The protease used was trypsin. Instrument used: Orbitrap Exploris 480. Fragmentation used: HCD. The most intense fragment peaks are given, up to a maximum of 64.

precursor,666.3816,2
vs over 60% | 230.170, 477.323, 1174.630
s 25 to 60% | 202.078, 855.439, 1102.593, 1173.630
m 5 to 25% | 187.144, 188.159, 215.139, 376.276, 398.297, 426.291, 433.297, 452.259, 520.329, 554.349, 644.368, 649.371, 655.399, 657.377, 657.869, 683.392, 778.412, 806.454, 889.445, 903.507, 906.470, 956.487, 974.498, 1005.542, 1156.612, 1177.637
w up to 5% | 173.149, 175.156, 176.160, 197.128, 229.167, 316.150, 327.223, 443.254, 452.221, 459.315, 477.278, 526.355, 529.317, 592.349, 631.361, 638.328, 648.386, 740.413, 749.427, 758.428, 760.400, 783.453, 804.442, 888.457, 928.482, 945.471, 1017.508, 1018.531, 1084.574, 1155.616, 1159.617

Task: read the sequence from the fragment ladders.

Since the precursor at m/z 666.3816 has charge 2+, its neutral mass is 1330.749 Da.

y ladder from the C-terminus, baseline water + proton = 19.018:
y1 376.276: +357.258 = K(+229.16)
y2 477.323: +101.047 = T
y3 592.349: +115.026 = D
y4 649.371: +57.022 = G
y5 778.412: +129.041 = E
y6 906.470: +128.058 = Q
y7 1005.542: +99.072 = V
Spacing between the final y ion and MH+: 326.21 = P with the terminal +229.16

b-ion ladder, read starting at the N-terminus, from a single proton (1.007):
b1 327.223: +326.216 = P with the terminal +229.16
b2 426.291: +99.068 = V
b3 554.349: +128.058 = Q
b4 683.392: +129.043 = E
b5 740.413: +57.021 = G
b6 855.439: +115.026 = D
b7 956.487: +101.048 = T
From the last b ion up to MH+ less water: 357.26 = K(+229.16)

Match = [TMT6plex]-PVQEGDTK[TMT6plex], mass (calc.) = 1330.750 Da.

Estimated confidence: secure, 99%
Identified fragments: 376.276 = y1 +K[TMT6plex] | 477.323 = y2 +T | 592.349 = y3 +D | 649.371 = y4 +G | 778.412 = y5 +E | 906.470 = y6 +Q | 1005.542 = y7 +V | 327.223 = b1 +[TMT6plex]-P | 426.291 = b2 +V | 554.349 = b3 +Q | 683.392 = b4 +E | 740.413 = b5 +G | 855.439 = b6 +D | 956.487 = b7 +T | 459.315 = y2-H2O | 631.361 = y4-H2O | 760.400 = y5-H2O | 888.457 = y6-H2O | 889.445 = y6-NH3 | 398.297 = a2 | 526.355 = a3 | 655.399 = a4 | 657.377 = precursor-H2O^2 | 657.869 = precursor-NH3^2 | 230.170 = tag ion